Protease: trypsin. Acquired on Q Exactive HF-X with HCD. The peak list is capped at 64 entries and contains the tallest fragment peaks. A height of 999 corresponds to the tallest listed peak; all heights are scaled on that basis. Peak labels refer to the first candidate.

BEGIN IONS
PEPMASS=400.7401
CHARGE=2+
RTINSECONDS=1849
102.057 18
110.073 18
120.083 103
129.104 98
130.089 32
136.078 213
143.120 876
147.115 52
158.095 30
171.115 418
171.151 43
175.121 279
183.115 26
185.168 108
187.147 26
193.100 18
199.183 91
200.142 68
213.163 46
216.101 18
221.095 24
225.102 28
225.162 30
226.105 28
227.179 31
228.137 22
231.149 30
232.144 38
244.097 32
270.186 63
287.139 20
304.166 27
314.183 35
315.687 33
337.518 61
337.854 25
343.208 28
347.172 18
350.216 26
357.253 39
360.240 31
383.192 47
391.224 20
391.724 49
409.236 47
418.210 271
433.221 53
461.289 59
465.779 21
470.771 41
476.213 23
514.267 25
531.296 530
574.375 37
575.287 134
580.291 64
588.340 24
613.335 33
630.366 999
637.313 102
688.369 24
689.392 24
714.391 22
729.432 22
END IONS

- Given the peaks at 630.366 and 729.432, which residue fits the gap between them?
  Gap 99.066: valine (V), residue mass 99.068.

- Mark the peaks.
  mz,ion
175.121,y1 +R
304.166,y2 +E
418.210,y3 +N
531.296,y4 +L
630.366,y5 +V
315.687,y5 2+
729.432,y6 +V
171.115,b2 +AV
270.186,b3 +V
158.095,y1-NH3
287.139,y2-NH3
514.267,y4-NH3
613.335,y5-NH3
143.120,a2
185.168,int. VL-CO
200.142,int. LN-CO
213.163,int. VL
216.101,int. NE-CO
228.137,int. LN
244.097,int. NE
102.057,immonium E

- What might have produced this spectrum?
  1. AVVLNER	0.99

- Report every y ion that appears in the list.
  y1, y2, y3, y4, y5 and y6.

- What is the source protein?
  L-lactate dehydrogenase (RAK27_01340, A0AAW9JLM7, Carnobacterium maltaromaticum), residues 248 to 254.